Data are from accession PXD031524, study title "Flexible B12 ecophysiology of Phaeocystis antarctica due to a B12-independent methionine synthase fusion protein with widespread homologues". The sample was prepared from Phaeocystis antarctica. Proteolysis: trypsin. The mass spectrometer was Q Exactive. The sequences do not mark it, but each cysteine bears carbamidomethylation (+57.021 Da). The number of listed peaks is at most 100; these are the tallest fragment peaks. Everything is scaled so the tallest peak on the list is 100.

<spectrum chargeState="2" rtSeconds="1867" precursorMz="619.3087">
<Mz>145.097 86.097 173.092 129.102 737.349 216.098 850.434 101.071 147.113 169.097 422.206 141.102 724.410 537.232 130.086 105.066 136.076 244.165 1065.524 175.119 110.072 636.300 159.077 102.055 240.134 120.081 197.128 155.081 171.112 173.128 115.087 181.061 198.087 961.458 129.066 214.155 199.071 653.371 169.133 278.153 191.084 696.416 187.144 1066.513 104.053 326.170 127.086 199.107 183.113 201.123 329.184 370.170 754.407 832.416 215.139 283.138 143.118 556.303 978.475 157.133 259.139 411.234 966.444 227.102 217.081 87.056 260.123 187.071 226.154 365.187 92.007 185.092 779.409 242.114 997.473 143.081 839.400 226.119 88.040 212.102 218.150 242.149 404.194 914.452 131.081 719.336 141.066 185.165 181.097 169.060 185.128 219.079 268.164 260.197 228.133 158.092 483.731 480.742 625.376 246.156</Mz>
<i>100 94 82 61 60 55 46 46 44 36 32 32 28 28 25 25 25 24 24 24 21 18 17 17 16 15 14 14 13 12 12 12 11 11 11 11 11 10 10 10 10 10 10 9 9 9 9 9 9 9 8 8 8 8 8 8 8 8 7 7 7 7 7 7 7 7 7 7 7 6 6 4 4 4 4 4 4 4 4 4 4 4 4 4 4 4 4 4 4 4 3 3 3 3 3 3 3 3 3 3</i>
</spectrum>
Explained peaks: 147.113 is y1 +K, 278.153 is y2 +M, 365.187 is y3 +S, 422.206 is y4 +G, 537.232 is y5 +D, 636.300 is y6 +V, 737.349 is y7 +T, 850.434 is y8 +L, 1065.524 is y10 +SQ, 173.092 is b2 +TA, 260.123 is b3 +S, 129.102 is y1-H2O, 130.086 is y1-NH3, 404.194 is y4-H2O, 719.336 is y7-H2O, 832.416 is y8-H2O, 961.458 is y9-NH3, 480.742 is y9-H2O++, 155.081 is b2-H2O, 242.114 is b3-H2O, 370.170 is b4-H2O, 145.097 is a2, 131.081 is int(AS-CO), 141.066 is int(AS-H2O), 159.077 is int(AS), 173.128 is int(TV-CO), 183.113 is int(TV-H2O), 187.144 is int(LT-CO), 191.084 is int(SM-CO), 197.128 is int(LT-H2O), 198.087 is int(SQ-H2O), 201.123 is int(TV), 214.155 is int(QL-CO), 215.139 is int(LT), 216.098 is int(SQ), 219.079 is int(SM), 242.149 is int(QL), 329.184 is int(SQL), 86.097 is immonium L/I, 88.040 is immonium D, 101.071 is immonium Q, 104.053 is immonium M
Matches: {"TASQLTVDGSMK": "99%"}
PTMs: none; Molecular formula: C50H88N14O20S; Calculated monoisotopic mass: 1236.6020 Da; Share of listed intensity explained: 62%; Bond coverage: 10 of 11; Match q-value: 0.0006; Source protein: Glyceraldehyde-3-phosphate dehydrogenase (PANT1444_LOCUS10262, A0A7S0EMD8); Protein's organism: Phaeocystis antarctica